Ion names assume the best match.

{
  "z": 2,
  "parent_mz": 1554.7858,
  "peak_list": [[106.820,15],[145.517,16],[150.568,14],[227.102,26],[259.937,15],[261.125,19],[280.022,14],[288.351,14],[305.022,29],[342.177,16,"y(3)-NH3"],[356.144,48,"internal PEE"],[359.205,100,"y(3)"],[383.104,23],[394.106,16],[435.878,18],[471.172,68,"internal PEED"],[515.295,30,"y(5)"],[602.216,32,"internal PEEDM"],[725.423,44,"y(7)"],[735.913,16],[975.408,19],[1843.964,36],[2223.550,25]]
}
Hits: {"ILPEEDMPYLPDGTPIDIM[Oxidation]LNPLGVPSR": "toss-up", "ILPEEDM[Oxidation]PYLPDGTPIDIMLNPLGVPSR": "long shot"}
Measured neutral mass: 3107.557 Da

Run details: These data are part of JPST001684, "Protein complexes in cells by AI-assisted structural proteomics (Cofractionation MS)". Species sampled: Bacillus subtilis subsp. subtilis str. 168. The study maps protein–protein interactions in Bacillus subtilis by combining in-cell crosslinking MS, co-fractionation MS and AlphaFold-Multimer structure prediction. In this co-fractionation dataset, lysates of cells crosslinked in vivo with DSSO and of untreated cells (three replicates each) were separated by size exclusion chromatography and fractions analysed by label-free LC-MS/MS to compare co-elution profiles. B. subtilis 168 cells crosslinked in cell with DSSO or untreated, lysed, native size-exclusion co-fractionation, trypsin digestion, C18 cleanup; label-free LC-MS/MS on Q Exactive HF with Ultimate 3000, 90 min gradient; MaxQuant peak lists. Sample details: strain: 168. The proteins underwent trypsin digestion.